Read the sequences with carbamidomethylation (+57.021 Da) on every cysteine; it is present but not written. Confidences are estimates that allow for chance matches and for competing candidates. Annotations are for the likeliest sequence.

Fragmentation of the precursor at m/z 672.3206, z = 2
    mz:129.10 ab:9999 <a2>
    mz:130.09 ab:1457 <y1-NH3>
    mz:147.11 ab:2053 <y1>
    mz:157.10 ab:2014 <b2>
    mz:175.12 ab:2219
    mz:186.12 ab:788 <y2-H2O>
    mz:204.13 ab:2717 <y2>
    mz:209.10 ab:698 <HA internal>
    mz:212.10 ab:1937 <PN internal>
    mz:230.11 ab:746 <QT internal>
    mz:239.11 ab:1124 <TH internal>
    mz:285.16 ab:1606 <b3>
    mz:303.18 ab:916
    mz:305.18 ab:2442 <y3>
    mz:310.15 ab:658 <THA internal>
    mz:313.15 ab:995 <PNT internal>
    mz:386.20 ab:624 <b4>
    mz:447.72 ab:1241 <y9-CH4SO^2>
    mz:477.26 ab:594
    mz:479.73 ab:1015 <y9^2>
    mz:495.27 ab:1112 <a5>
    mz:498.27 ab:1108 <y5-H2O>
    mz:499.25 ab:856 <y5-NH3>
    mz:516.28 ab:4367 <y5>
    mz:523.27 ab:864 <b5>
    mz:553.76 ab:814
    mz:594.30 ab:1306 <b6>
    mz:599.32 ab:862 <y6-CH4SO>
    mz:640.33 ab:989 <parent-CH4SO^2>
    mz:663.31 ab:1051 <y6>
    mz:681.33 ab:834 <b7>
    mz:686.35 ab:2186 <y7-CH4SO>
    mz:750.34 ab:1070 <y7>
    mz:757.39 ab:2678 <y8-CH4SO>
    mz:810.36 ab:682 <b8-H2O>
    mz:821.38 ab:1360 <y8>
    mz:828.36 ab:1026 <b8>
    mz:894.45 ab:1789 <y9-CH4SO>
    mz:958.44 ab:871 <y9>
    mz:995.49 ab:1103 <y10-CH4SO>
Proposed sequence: GVQTHASM[+15.9949]PNTGK (99%)
Monoisotopic mass: 1342.6299 Da
Mass error: -2.5 ppm
Share of listed intensity explained: 93%
From protein: Peptidase, M20/M25/M40 family (TDE_0068, Q73RM0)
Location: 215-227
Taxon: Treponema denticola
Precursor neutral mass: 1342.627 Da

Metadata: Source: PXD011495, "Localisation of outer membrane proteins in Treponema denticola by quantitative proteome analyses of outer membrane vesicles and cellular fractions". Material from Treponema denticola ATCC 35405 was analysed. Label-free proteomics of Treponema denticola outer membrane vesicles and cellular fractions to localise outer membrane proteins and lipoproteins. Whole cell samples are compared with other fractions across replicates. The protease here was trypsin. For these measurements the instrument was Q Exactive.